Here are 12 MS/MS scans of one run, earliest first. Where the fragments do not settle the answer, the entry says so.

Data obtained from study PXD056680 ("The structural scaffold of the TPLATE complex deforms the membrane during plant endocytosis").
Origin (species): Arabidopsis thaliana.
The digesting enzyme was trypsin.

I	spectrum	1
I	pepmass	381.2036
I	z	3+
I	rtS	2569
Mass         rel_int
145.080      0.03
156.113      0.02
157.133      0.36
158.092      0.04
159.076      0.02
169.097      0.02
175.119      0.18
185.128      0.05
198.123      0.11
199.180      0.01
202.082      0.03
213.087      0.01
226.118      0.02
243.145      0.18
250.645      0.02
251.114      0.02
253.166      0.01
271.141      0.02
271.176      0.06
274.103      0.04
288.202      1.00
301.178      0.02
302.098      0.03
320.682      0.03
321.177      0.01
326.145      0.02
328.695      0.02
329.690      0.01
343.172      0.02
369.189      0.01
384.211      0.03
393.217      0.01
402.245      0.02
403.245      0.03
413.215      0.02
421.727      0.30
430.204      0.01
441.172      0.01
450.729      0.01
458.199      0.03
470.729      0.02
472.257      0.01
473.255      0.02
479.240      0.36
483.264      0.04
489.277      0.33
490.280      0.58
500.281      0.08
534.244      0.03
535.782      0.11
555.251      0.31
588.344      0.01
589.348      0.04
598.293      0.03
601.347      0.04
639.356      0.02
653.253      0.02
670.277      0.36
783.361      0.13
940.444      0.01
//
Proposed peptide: ALDE(cam)RPDIR
Confidence: 70%
Peaks accounted for:
157.133 → a2
158.092 → y1-NH3
175.119 → y1
185.128 → b2
213.087 → int PD
250.645 → y4++
271.176 → y2-NH3
274.103 → int DE(cam)-CO
288.202 → y2
302.098 → int DE(cam)
328.695 → y5++
343.172 → int E(cam)R
369.189 → int RPD
413.215 → y6-NH3++
421.727 → y6++
458.199 → int DE(cam)R
470.729 → y7-NH3++
479.240 → y7++
500.281 → y4
535.782 → y8++
555.251 → int DE(cam)RP
639.356 → y5-NH3
940.444 → y7-NH3

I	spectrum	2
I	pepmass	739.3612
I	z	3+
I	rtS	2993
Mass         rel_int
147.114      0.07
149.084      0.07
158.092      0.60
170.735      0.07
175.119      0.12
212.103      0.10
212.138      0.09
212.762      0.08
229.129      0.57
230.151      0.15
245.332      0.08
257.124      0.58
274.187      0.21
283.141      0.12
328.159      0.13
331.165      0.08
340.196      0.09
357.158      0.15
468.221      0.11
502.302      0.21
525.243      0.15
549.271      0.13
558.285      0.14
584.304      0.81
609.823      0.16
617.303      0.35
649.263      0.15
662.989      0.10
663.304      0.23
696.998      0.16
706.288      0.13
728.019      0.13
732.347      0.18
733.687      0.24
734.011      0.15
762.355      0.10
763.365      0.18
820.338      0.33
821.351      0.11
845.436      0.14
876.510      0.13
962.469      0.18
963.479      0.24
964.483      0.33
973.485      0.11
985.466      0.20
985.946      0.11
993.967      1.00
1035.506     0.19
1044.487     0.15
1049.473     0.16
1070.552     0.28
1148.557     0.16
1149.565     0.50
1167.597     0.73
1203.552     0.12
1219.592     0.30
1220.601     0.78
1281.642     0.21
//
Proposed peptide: KTPGNDH(cam)QNPPQIDDVEVR
Confidence: 65%
Close rivals: KTPGND(cam)HQNPPQIDDVEVR (10%)
Peaks accounted for for the first candidate:
158.092 → y1-NH3
175.119 → y1
212.103 → int NP
212.138 → b2-H2O
230.151 → b2
274.187 → y2
468.221 → b8++
502.302 → y4
525.243 → b9++
584.304 → y10++
706.288 → int PGNDH(cam)Q
732.347 → y6
733.687 → precursor-NH3+++
845.436 → y7
973.485 → y8
985.466 → y17-NH3++
993.967 → y17++
1044.487 → y18++
1049.473 → b9
1070.552 → y9
1167.597 → y10
1281.642 → y11

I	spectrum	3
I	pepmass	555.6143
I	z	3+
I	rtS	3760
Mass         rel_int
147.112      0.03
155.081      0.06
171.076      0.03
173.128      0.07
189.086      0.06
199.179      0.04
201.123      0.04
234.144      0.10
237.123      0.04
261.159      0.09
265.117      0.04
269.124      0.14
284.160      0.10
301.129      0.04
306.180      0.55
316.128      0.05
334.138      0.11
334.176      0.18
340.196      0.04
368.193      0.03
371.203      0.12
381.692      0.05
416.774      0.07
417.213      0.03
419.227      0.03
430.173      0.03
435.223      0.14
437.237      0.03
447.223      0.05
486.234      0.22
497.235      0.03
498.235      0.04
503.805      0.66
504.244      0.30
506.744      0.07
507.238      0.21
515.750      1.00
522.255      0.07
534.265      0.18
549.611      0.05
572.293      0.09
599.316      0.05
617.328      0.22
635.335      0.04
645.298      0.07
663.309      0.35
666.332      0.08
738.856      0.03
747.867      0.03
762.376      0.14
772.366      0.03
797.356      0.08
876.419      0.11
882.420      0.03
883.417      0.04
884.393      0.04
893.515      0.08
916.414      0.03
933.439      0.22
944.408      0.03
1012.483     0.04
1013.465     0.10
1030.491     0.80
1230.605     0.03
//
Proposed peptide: (cam)-LYTSIPGNVEYHSK
Confidence: 90%
Monoisotopic mass: 1663.8206 Da | Mass error: +0.3 ppm | Stretches of unproven order: none
Peaks accounted for:
147.112 → y1
155.081 → int PG
171.076 → int TS-H2O
173.128 → int SI-CO
189.086 → int TS
201.123 → int SI
234.144 → y2
237.123 → int YT-CO
265.117 → int YT
269.124 → int PGN
301.129 → int YH
306.180 → a2
334.176 → b2
368.193 → int PGNV
371.203 → y3
381.692 → y6++
417.213 → b3-H2O
430.173 → int EYH
435.223 → b3
497.235 → int PGNVE
504.244 → b4-H2O
506.744 → y9-H2O++
507.238 → y9-NH3++
515.750 → y9++
522.255 → b4
534.265 → y4
549.611 → precursor-H2O+++
572.293 → y10++
617.328 → b5-H2O
635.335 → b5
645.298 → y5-H2O
663.309 → y5
666.332 → y12++
738.856 → y13-H2O++
747.867 → y13++
762.376 → y6
876.419 → y7
916.414 → y8-NH3
933.439 → y8
1012.483 → y9-H2O
1013.465 → y9-NH3
1030.491 → y9
1230.605 → y11

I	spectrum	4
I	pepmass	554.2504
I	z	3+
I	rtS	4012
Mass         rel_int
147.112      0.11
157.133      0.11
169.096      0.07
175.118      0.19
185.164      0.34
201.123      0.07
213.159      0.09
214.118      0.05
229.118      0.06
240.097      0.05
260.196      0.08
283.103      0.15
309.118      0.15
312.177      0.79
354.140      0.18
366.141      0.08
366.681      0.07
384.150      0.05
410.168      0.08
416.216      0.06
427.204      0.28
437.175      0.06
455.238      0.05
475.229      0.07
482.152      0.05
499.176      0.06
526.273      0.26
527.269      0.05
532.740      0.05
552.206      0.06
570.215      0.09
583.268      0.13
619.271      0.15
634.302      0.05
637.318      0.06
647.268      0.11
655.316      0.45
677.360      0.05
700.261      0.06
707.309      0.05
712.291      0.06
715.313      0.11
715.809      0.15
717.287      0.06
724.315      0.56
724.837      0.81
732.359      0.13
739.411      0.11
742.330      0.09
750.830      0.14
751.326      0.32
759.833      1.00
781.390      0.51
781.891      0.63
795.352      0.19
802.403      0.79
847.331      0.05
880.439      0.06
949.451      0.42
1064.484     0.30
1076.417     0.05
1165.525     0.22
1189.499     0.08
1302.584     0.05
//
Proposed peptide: AAAE(-h2o)GNTDFFEVDHR
Confidence: 85%
Monoisotopic mass: 1659.7277 Da | Mass error: +1.0 ppm | Stretches of unproven order: E4-N6
Peaks accounted for:
175.118 → y1
201.123 → int EV-CO
214.118 → b3
229.118 → int EV
240.097 → int AE(-h2o)G
283.103 → int E(-h2o)GN
312.177 → y2
354.140 → int AE(-h2o)GN
384.150 → int E(-h2o)GNT
410.168 → int DFF
427.204 → y3
475.229 → y7++
526.273 → y4
532.740 → y8++
583.268 → y9++
655.316 → y5
712.291 → b8
715.313 → y12-H2O++
715.809 → y12-H2O++ isotope
724.315 → y12++
750.830 → y13-H2O++
751.326 → y13-NH3++
759.833 → y13++
795.352 → y14++
949.451 → y7
1064.484 → y8
1165.525 → y9

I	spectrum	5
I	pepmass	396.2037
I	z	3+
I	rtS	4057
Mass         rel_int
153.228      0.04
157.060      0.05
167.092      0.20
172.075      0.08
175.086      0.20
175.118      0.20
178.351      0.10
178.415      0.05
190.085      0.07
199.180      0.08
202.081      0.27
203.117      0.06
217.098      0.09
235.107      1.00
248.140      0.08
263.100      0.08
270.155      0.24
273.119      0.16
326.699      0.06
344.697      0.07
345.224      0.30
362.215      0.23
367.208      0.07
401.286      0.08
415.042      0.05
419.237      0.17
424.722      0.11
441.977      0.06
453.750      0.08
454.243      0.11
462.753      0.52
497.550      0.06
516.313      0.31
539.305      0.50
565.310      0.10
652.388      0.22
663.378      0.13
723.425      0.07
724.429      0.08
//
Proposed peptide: DFSNALH(cam)GLR
Confidence: 75%
Peaks accounted for:
175.118 → y1
202.081 → int SN
235.107 → a2
263.100 → b2
270.155 → y4++
273.119 → int SNA
326.699 → y5++
345.224 → y3
362.215 → y6++
419.237 → y7++
453.750 → y8-H2O++
454.243 → y8-NH3++
462.753 → y8++
539.305 → y4
652.388 → y5
723.425 → y6

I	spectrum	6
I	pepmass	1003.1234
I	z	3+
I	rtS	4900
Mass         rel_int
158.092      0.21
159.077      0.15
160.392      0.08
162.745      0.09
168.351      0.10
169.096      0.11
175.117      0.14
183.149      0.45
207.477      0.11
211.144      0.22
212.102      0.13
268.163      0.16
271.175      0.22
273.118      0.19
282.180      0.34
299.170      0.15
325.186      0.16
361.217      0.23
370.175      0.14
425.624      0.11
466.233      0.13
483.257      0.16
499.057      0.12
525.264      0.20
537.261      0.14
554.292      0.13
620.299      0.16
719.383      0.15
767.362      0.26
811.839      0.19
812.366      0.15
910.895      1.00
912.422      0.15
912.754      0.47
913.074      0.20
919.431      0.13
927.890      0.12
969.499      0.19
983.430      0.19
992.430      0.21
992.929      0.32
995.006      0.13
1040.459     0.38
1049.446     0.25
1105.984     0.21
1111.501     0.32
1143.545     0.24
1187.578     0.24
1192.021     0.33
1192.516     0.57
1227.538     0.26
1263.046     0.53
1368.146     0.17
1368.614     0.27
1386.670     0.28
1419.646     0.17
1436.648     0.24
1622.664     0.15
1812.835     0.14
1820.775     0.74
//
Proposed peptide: SANPIAAGDINYPTGYN(-nh3)GHAGSEFGSDVSR
Confidence: 70%
Peaks accounted for:
158.092 → y1-NH3
159.077 → b2
175.117 → y1
183.149 → int PI-CO
211.144 → int PI
212.102 → int NP
273.118 → b3
282.180 → int PIA
325.186 → int NPI
361.217 → y3
370.175 → b4
466.233 → b5-NH3
483.257 → b5
525.264 → int PIAAGD
537.261 → b6-NH3
554.292 → b6
620.299 → y6
767.362 → y7
811.839 → y16++
910.895 → y18++
983.430 → y9
992.430 → y19++
992.929 → y19++ isotope
1040.459 → y10
1049.446 → y20++
1105.984 → y21++
1111.501 → y11
1187.578 → b12
1192.021 → y23++
1192.516 → y23++ isotope
1227.538 → y24++
1263.046 → y25++
1368.146 → y27++
1622.664 → y16
1820.775 → y18

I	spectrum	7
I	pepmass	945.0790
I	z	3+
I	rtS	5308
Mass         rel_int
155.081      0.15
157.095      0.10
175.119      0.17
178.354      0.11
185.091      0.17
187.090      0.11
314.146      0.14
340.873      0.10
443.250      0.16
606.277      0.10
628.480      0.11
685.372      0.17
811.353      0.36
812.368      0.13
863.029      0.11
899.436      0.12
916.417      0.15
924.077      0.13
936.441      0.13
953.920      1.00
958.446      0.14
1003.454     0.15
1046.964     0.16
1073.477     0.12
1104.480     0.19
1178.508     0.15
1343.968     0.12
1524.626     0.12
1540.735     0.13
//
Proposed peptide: SPFM(ox)FDSVPSTPAAH(cam)DDFSNNSFSR
Confidence: 30%
Peaks accounted for:
157.095 → a2
175.119 → y1
185.091 → b2
314.146 → b3-H2O
811.353 → y14++
953.920 → y17++
958.446 → y8
1003.454 → y18++
1046.964 → y19++
1073.477 → y9
1104.480 → y20++
1524.626 → y13

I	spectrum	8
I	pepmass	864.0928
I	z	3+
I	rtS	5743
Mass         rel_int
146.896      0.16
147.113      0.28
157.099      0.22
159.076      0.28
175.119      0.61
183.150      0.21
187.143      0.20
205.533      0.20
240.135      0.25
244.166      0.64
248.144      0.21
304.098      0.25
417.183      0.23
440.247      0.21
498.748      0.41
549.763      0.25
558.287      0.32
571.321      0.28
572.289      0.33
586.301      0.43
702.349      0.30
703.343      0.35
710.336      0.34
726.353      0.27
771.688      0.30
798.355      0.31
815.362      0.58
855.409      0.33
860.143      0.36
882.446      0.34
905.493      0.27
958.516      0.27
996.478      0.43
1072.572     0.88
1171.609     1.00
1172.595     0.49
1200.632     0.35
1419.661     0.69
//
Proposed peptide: PNRPSTQTNFFEPAAMESIDIPK
Confidence: 90%
Monoisotopic mass: 2589.2533 Da | Mass error: +1.2 ppm | Termini: one end was not made by the enzyme | Stretches of unproven order: P1-T8, F11-E12, P13-I21
Peaks accounted for:
147.113 → y1
240.135 → int PAA
244.166 → y2
498.748 → b9++
572.289 → b10++
586.301 → y11++
710.336 → b12++
882.446 → b8
996.478 → b9
1171.609 → y11
1419.661 → b12

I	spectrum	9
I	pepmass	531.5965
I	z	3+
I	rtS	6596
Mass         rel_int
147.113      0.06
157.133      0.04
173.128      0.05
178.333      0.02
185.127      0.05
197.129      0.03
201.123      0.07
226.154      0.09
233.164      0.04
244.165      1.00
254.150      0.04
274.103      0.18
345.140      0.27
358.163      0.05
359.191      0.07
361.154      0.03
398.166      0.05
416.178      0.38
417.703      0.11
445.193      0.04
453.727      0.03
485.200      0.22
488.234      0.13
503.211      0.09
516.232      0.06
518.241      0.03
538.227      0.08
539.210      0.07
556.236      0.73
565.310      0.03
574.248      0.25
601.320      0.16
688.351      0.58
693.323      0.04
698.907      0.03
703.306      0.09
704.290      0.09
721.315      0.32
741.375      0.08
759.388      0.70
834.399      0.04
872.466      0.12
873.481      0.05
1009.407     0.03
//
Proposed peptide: (cam)-TDAASAFLASLEDPK
Confidence: 65%
Close rivals: TD(cam)AASAFLASLEDPK (10%)
Peaks accounted for for the first candidate:
147.113 → y1
157.133 → int LA-CO
173.128 → int SL-CO
185.127 → int LA
201.123 → int SL
226.154 → y2-H2O
244.165 → y2
274.103 → b2
345.140 → b3
358.163 → int LED
359.191 → y3
398.166 → b4-H2O
416.178 → b4
445.193 → int SLED
485.200 → b5-H2O
488.234 → y4
503.211 → b5
556.236 → b6-H2O
574.248 → b6
601.320 → y5
688.351 → y6
693.323 → a7
703.306 → b7-H2O
721.315 → b7
741.375 → y7-H2O
759.388 → y7
834.399 → b8
872.466 → y8

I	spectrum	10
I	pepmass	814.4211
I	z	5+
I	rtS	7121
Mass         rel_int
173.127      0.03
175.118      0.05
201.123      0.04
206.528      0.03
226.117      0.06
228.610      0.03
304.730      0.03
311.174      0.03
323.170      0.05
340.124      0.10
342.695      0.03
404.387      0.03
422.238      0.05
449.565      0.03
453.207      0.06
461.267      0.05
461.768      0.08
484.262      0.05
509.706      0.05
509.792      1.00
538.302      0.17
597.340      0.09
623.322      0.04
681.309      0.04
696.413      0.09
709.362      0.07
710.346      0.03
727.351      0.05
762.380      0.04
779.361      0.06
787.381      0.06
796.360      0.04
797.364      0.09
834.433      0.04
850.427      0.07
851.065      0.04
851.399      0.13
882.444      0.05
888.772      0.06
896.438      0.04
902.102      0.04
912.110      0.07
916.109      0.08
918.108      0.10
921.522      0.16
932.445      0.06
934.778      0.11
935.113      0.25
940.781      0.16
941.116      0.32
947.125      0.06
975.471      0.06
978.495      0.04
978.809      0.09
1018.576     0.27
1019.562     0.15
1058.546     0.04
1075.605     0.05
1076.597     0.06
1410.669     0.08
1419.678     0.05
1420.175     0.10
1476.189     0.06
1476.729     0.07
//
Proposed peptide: DSHIWSIEH(cam)PTYSALTRPLC(cam)ELSSLVPPQVLATHR
Confidence: 25%
Close rivals: DSHIWSIE(cam)HPTYSALTRPLC(cam)ELSSLVPPQVLATHR (5%); DSHIWSIEHPTYSALTRPLC(cam)E(cam)LSSLVPPQVLATHR (5%)
Peaks accounted for for the first candidate:
175.118 → y1
323.170 → int PPQ
340.124 → b3
422.238 → int VPPQ
453.207 → b4
461.267 → y8++
484.262 → y4
509.792 → y9++
597.340 → y5
696.413 → y6
851.065 → b21+++
888.772 → b22+++
921.522 → y8
1018.576 → y9
1410.669 → b24-H2O++
1419.678 → b24++
1420.175 → b24++ isotope

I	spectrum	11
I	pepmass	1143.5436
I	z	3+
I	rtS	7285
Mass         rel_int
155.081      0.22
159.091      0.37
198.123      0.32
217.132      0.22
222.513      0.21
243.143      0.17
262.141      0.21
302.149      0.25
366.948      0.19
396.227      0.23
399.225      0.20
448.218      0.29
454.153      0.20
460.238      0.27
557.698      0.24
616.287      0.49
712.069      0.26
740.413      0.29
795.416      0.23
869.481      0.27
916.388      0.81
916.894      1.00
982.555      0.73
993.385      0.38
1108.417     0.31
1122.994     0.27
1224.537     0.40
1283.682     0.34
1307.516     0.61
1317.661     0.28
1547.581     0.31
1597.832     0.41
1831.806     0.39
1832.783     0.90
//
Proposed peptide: (cam)-GKPTSLVELPFGWQPGIQEGAADWDEDWDK
Confidence: 15%
Close rivals: GK(cam)PTSLVELPFGWQPGIQEGAADWDEDWDK (10%); GKPTSLVE(cam)LPFGWQPGIQEGAADWDEDWDK (5%)
Peaks accounted for for the first candidate:
155.081 → int PG
159.091 → imm(W)
243.143 → b2
262.141 → y2
302.149 → int PFG
399.225 → int PTSL
448.218 → y3
616.287 → int PFGWQ
869.481 → b8
916.388 → y16++
916.894 → y16++ isotope
982.555 → b9
993.385 → y7
1108.417 → y8
1283.682 → b12
1307.516 → y11
1547.581 → y13-NH3
1597.832 → b14
1831.806 → y16

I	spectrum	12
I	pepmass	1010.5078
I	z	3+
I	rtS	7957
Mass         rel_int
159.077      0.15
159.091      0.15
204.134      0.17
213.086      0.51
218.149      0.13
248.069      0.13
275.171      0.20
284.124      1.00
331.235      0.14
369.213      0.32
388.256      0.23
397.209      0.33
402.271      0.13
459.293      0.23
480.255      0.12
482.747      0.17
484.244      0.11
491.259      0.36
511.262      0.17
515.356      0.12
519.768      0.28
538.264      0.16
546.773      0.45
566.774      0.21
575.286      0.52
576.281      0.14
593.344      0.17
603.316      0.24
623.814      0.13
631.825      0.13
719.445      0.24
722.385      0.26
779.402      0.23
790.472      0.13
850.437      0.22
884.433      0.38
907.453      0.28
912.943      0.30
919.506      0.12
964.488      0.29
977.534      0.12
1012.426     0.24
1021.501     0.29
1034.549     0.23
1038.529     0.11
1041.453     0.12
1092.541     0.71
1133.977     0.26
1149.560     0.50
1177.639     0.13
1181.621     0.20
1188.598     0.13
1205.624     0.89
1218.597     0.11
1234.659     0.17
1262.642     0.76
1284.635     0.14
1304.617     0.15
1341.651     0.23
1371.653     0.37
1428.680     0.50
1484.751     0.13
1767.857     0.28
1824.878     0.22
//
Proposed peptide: no reliable match